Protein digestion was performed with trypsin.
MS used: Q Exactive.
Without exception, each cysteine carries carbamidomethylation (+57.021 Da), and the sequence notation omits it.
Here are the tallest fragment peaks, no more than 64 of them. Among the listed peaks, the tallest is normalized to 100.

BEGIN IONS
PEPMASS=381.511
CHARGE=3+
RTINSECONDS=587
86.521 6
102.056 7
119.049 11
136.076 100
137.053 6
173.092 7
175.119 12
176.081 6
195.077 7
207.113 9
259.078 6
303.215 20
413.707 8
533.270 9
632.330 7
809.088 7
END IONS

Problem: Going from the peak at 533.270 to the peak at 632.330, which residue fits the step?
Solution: Gap: 99.060 | Match: valine (V) | Residue mass: 99.068

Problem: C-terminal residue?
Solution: R, that is, arginine.

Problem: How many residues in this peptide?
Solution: 9 residues long.

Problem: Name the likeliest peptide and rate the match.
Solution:
1) YAEM(+15.99)VDDKR, firm

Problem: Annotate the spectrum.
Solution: immonium E (102.056); immonium Y (136.076); y1 (175.119); a2 (207.113); y2 (303.215); y4 (533.270); y5 (632.330)